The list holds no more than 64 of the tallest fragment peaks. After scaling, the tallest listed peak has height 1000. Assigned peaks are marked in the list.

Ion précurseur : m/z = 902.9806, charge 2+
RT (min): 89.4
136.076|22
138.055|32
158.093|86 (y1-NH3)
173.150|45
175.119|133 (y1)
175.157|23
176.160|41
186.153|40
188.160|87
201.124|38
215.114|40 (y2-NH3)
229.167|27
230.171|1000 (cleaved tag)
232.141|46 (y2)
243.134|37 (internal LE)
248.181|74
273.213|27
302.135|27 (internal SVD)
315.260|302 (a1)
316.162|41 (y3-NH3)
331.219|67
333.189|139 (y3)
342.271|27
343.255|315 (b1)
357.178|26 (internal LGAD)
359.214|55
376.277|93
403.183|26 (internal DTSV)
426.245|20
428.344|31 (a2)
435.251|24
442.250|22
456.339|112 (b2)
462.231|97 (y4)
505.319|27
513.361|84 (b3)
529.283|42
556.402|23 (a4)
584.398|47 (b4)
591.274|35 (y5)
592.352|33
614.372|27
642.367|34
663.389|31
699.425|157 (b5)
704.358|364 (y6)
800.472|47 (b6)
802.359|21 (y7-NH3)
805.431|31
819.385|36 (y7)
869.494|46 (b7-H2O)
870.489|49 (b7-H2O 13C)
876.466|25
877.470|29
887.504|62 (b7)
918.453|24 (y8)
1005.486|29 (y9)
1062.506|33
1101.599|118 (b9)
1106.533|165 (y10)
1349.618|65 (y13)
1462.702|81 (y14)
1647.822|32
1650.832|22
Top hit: [+229.1629]-ILGADTSVDLEETGR, 0.99
Molecular formula: C73[13C]4H130N19[15N]O29; Calculated monoisotopic mass: 1803.9417 Da; Matched intensity: 78%; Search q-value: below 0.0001; Protein: ATP synthase F(1) complex subunit alpha, mitochondrial (Atp5f1a, Q03265)

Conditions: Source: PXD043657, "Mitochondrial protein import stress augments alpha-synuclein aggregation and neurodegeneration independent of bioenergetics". Species sampled: Mus musculus. The protease here was trypsin. The spectra were recorded on Orbitrap Fusion Lumos.